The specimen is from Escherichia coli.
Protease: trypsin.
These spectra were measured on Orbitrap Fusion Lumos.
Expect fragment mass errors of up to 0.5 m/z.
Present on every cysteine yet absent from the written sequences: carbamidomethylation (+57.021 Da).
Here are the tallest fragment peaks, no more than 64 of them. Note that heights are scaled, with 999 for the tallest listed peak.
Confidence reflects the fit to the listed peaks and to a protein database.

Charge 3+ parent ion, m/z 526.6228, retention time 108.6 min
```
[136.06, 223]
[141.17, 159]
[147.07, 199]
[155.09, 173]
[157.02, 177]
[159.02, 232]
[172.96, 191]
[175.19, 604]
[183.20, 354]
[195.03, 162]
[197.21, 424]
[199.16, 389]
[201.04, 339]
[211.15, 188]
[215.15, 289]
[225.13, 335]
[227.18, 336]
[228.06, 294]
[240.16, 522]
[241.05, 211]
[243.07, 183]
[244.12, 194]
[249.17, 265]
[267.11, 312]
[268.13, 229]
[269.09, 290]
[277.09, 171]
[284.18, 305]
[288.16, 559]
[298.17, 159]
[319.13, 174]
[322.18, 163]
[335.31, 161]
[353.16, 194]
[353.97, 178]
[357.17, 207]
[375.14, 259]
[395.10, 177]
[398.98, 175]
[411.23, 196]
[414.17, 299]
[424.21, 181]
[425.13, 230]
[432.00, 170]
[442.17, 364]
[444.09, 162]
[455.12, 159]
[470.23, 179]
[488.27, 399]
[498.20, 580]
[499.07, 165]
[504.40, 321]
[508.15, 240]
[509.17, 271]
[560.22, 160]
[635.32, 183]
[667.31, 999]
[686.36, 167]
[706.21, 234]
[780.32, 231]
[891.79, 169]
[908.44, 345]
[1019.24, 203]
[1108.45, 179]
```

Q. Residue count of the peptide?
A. It contains 13 residues.

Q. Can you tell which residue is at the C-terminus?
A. Residue: arginine (R).

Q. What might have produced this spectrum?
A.
1. VQELAEKLYSELR (99%)

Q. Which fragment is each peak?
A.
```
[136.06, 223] imm(Y)
[141.17, 159] unknown
[147.07, 199] unknown
[155.09, 173] unknown
[157.02, 177] unknown
[159.02, 232] unknown
[172.96, 191] unknown
[175.19, 604] y1
[183.20, 354] unknown
[195.03, 162] unknown
[197.21, 424] unknown
[199.16, 389] unknown
[201.04, 339] unknown
[211.15, 188] unknown
[215.15, 289] unknown
[225.13, 335] unknown
[227.18, 336] unknown
[228.06, 294] unknown
[240.16, 522] unknown
[241.05, 211] unknown
[243.07, 183] unknown
[244.12, 194] unknown
[249.17, 265] unknown
[267.11, 312] unknown
[268.13, 229] unknown
[269.09, 290] unknown
[277.09, 171] unknown
[284.18, 305] unknown
[288.16, 559] y2
[298.17, 159] unknown
[319.13, 174] unknown
[322.18, 163] unknown
[335.31, 161] unknown
[353.16, 194] unknown
[353.97, 178] unknown
[357.17, 207] b3
[375.14, 259] unknown
[395.10, 177] unknown
[398.98, 175] unknown
[411.23, 196] unknown
[414.17, 299] unknown
[424.21, 181] unknown
[425.13, 230] unknown
[432.00, 170] unknown
[442.17, 364] unknown
[444.09, 162] unknown
[455.12, 159] unknown
[470.23, 179] b4
[488.27, 399] unknown
[498.20, 580] unknown
[499.07, 165] unknown
[504.40, 321] y4
[508.15, 240] unknown
[509.17, 271] unknown
[560.22, 160] unknown
[635.32, 183] unknown
[667.31, 999] y5
[686.36, 167] unknown
[706.21, 234] unknown
[780.32, 231] y6
[891.79, 169] unknown
[908.44, 345] y7
[1019.24, 203] unknown
[1108.45, 179] y9
```

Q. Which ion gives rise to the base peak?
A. The peak at m/z 667.31 is y5: the last 5 residues (YSELR), charge 1+.

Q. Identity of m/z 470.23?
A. m/z 470.23 = b4; the first 4 residues (VQEL), charge 1+.

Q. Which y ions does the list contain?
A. y1, y2, y4, y5, y6, y7 and y9.